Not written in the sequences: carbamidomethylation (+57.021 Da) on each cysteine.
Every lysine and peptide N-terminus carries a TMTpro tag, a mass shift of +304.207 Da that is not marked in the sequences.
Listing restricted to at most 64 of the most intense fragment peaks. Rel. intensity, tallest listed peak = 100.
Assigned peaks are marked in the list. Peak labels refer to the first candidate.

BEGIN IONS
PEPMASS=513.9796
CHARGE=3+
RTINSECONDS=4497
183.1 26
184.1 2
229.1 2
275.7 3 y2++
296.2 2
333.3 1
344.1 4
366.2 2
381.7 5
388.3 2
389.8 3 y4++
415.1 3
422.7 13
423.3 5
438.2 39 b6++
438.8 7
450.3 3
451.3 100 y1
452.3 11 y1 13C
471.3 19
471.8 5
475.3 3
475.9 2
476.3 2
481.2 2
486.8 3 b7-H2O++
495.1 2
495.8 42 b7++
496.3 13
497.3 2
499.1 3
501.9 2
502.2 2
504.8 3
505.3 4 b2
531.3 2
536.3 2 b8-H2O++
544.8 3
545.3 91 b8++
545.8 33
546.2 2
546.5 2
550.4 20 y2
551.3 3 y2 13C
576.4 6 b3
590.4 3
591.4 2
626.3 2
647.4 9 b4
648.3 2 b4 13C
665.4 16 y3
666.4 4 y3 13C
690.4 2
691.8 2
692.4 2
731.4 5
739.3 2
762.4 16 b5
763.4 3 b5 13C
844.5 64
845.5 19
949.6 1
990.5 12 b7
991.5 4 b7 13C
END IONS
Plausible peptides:
1. SLAADLDVK (99%)
PTMs: only the fixed ones; Chemical formula: C56[13C]14H120N12[15N]4O21; Monoisotopic mass: 1538.9165 Da; Precursor error: +0.3 ppm; Bond coverage: 7 of 8; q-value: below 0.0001; Protein: Protein-export membrane protein SecF (secF, A0A291Q488); Position in protein: 111-119; Measured neutral mass: 1538.917 Da; Order not shown by the fragments: S1-L2

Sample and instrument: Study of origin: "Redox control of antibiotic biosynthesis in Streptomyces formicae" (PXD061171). In terms of species, the sample is from Streptomyces formicae. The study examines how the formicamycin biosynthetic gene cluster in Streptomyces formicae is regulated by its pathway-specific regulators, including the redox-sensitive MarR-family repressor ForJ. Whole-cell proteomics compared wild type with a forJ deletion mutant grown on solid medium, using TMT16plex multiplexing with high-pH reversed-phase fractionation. Sample details: material: whole-cell biomass; medium: SFM agar; time: 5 days growth. Protein cleavage by trypsin. Instrument: Orbitrap Eclipse; fragmentation: CID. Fragment masses are of low resolution, good to about 0.5 m/z.